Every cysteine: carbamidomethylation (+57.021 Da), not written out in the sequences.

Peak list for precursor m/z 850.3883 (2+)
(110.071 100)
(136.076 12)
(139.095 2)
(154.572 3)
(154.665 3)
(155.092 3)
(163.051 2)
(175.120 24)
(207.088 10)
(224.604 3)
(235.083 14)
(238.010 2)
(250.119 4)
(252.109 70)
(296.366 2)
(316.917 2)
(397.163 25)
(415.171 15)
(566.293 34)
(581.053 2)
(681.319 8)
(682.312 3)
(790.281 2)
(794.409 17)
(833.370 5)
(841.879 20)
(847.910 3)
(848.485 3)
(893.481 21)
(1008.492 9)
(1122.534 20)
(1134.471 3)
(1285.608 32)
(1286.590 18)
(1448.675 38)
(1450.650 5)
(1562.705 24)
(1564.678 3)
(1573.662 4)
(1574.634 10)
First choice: HNYYNDVIDYLDR 0.99
Monoisotopic mass: 1698.7638 Da
Bonds covered: 10 of 12
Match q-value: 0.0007
Source protein: Uncharacterized protein (ANN_16533, A0ABQ8SS31)
Peak annotations:
* 110.071 = H immonium
* 136.076 = Y immonium
* 175.120 = y1
* 235.083 = b2-17
* 252.109 = b2
* 397.163 = b3-18
* 415.171 = b3
* 566.293 = y4
* 681.319 = y5
* 790.281 = b6-17
* 794.409 = y6
* 841.879 = p-17(2+)
* 893.481 = y7
* 1008.492 = y8
* 1122.534 = y9
* 1134.471 = b9
* 1285.608 = y10
* 1448.675 = y11
* 1562.705 = y12

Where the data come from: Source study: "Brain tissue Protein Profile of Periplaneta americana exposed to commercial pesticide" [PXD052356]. Species: Periplaneta americana. The sample: material: brain tissue; treatment: commercial pesticide (Laxman Rekha). The peptides result from digestion with trypsin. Acquisition details: instrument Q Exactive, fragmentation HCD.